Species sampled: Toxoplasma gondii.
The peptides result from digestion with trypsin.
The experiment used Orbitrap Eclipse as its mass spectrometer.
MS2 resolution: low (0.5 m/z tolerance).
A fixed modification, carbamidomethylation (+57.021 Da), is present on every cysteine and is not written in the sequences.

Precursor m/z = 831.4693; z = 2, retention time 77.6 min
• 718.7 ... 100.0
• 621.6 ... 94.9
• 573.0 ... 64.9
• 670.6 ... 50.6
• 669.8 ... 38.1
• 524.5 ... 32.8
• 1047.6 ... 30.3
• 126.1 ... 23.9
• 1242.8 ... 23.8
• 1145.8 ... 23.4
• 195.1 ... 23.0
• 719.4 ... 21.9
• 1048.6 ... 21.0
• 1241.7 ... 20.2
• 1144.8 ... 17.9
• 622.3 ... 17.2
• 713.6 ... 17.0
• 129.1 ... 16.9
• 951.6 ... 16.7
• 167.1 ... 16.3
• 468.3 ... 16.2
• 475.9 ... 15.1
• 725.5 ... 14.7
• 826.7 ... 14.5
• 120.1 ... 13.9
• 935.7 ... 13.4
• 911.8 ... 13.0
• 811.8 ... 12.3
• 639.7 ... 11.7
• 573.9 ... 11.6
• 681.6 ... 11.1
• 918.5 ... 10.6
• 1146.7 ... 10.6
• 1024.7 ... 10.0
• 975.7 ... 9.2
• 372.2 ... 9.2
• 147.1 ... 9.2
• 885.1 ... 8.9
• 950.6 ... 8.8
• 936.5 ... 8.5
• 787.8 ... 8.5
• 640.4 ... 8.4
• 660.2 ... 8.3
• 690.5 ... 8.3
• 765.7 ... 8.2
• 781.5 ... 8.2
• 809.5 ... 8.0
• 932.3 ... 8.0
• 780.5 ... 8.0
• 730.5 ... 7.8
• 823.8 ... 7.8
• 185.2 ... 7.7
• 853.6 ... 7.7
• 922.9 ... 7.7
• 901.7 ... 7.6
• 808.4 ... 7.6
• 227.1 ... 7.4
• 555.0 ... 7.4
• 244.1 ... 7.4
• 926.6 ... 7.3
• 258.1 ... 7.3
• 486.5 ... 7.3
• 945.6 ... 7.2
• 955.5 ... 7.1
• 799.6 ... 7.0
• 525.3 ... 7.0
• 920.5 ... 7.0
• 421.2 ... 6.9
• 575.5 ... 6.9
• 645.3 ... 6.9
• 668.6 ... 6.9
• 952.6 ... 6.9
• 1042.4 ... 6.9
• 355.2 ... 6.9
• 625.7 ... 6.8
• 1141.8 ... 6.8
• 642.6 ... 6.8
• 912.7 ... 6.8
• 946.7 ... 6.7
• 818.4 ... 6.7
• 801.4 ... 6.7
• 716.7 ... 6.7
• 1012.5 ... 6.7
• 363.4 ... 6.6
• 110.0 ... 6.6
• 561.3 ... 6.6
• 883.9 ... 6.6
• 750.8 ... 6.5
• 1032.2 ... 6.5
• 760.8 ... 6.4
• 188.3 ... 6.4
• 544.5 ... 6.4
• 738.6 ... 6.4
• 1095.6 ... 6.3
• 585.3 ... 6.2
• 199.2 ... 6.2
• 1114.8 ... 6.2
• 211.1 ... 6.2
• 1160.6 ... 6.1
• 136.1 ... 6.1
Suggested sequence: LLPPPPPPPEYVFAK
Confidence: very strong, 99%
Mods: none; Molecular formula: C84H124N16O19; Calculated monoisotopic mass: 1660.9229 Da; Error: +0.7 ppm; Matched intensity: 39%; Protein match: Metallo-beta-lactamase domain-containing protein (TGME49_231150, A0A125YRU0)
Ion assignments:
147.1 → y1
853.6 → y7
950.6 → y8
475.9 → y8^2
1047.6 → y9
524.5 → y9^2
1144.8 → y10
573.0 → y10^2
1241.7 → y11
621.6 → y11^2
669.8 → y12^2
718.7 → y13^2
227.1 → b2
809.5 → b8
129.1 → y1-18
199.2 → a2
120.1 → immonium F
136.1 → immonium Y
1048.6 → y9 isotope